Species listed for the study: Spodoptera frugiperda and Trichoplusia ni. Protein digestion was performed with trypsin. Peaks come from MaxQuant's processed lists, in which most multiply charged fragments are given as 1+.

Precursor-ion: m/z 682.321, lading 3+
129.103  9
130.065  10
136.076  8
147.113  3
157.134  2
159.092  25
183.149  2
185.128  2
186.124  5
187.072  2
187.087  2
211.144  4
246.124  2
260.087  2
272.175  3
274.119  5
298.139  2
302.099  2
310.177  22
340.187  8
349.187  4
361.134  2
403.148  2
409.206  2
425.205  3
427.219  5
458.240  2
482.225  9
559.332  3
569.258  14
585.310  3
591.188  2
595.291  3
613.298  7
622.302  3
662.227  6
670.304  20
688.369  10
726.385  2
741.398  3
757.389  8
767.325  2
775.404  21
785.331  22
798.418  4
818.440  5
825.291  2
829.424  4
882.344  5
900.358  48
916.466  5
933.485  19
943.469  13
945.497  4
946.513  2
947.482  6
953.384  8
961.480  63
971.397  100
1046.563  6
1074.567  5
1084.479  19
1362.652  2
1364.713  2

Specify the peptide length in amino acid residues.
A total of 18 residues.

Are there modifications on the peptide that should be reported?
No, nothing to report.

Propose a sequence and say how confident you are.
YGKPLESWIADDTSGDYK
Reliability: very strong

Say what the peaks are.
  129.103 y1-H2O+
  136.076 imm. Y
  147.113 y1+
  157.134 int IA-CO
  159.092 imm. W
  183.149 int PL-CO
  185.128 int IA
  186.124 int GK
  187.072 int AD
  211.144 int PL
  246.124 int SW-CO
  260.087 int SGD
  274.119 int SW
  302.099 int ADD
  310.177 y2+
  340.187 int PLE
  349.187 b3+
  361.134 int DTSG
  403.148 int ADDT
  425.205 y3+
  427.219 int PLES
  458.240 int SWIA
  482.225 y4+
  569.258 y5+
  613.298 int PLESW
  622.302 b11-NH3++
  670.304 y6+
  688.369 b6+
  726.385 int PLESWI
  757.389 b7-H2O+
  767.325 y7-H2O+
  775.404 b7+
  785.331 y7+
  882.344 y8-H2O+
  900.358 y8+
  933.485 a8+
  943.469 b8-H2O+
  953.384 y9-H2O+
  961.480 b8+
  971.397 y9+
  1046.563 a9+
  1074.567 b9+
  1084.479 y10+

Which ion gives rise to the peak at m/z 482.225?
It is y4+ at m/z 482.225: the last 4 residues (GDYK), charge 1+.

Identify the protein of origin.
Annexin (LOC118278138, A0A2H1W664, Spodoptera frugiperda), residues 298 to 315; it is shared, with other genes numbering 1.

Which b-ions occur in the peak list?
b3, b6, b7, b8 and b9.

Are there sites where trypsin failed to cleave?
No missed sites.